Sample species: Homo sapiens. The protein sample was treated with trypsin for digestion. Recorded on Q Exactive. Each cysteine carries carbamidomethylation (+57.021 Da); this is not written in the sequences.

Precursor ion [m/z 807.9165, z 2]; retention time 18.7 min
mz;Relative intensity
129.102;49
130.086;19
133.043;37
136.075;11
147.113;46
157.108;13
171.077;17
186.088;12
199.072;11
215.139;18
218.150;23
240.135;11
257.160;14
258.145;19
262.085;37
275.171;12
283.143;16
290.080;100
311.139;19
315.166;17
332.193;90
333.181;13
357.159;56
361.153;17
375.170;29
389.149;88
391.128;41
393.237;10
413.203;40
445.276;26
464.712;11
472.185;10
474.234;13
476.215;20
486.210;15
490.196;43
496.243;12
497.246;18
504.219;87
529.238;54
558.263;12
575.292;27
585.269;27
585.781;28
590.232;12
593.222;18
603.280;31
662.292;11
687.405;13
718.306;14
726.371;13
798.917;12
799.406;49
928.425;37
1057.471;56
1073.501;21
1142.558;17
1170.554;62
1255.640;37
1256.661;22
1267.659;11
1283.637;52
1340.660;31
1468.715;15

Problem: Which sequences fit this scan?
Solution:
  RHVFGESDELIGQK, probability 0.99

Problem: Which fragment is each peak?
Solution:
y1+: 147.113
y2+: 275.171
y3+: 332.193
y4+: 445.276
y6+: 687.405
b3+: 393.237
b6+: 726.371
b8+: 928.425
b8++: 464.712
b9+: 1057.471
b9++: 529.238
b10+: 1170.554
b10++: 585.781
b11+: 1283.637
b12+: 1340.660
b13+: 1468.715
y1-H2O+: 129.102
y1-NH3+: 130.086
y2-H2O+: 257.160
y2-NH3+: 258.145
y3-NH3+: 315.166
a10+: 1142.558
a11+: 1255.640
precursor-H2O++: 798.917
precursor-NH3++: 799.406

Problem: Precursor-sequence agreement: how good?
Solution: The computed m/z is 807.9154; the error is therefore +1.4 ppm.

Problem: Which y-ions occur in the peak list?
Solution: y1, y2, y3, y4 and y6.

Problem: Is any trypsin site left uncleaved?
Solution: 1, on the C-terminal side of R1.

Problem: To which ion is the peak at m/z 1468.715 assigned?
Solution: At m/z 1468.715 the ion is b13+, which denotes the first 13 residues (RHVFGESDELIGQ), charge 1+.